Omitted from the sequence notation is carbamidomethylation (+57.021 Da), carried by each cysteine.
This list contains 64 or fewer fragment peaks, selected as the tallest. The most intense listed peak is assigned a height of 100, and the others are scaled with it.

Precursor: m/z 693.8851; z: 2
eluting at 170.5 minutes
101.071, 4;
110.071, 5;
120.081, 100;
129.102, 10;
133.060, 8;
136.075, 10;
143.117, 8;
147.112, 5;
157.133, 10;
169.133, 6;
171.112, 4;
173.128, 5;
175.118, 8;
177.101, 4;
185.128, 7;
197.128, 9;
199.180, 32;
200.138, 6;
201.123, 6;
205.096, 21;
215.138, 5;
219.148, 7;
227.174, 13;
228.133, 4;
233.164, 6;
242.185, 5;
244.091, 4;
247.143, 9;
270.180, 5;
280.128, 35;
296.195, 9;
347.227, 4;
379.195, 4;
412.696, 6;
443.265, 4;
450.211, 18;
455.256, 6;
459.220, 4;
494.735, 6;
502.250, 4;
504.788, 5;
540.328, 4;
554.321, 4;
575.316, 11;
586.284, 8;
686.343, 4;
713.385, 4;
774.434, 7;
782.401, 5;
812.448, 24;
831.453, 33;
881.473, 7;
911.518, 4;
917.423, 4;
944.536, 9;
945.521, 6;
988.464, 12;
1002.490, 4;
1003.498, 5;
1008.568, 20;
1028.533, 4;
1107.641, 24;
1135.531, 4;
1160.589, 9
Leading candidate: LIDQDKVPVVFGG (confidence 99%)
Elemental formula: C64H103N15O19
Calculated monoisotopic mass: 1385.7555 Da
Intensity explained: 59%
Backbone bonds with an ion: 7 of 12
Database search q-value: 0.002
Peptide ends: one end was not made by the enzyme
Stretches of unproven order: D3-K6
Assignments: 101.071 -> immonium Q | 120.081 -> immonium F | 133.060 -> y2 | 169.133 -> int. VP-CO | 177.101 -> int. FG-CO | 197.128 -> int. VP | 199.180 -> a2 | 205.096 -> int. FG | 219.148 -> int. VF-CO | 227.174 -> b2 | 244.091 -> int. DQ | 247.143 -> int. VF | 280.128 -> y3 | 296.195 -> int. VPV | 379.195 -> y4 | 443.265 -> int. PVVF | 455.256 -> b8++ | 504.788 -> b9++ | 554.321 -> b10++ | 575.316 -> y6 | 713.385 -> b6 | 812.448 -> b7 | 1008.568 -> b9 | 1028.533 -> y10-NH3 | 1107.641 -> b10 | 1160.589 -> y11

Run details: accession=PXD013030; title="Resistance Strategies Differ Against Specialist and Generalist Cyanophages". Proteins extracted in 2% SDC with sonication, reduced, alkylated and digested twice with trypsin, desalted on C18 tips; label-free reverse-phase nanoLC (180 min gradient) on a Q Exactive Plus, positive mode, top-10 HCD. Experimental condition: organism: Synechococcus; treatment: cyanophage infection. Proteolytic enzyme: trypsin. The method of fragmentation was HCD.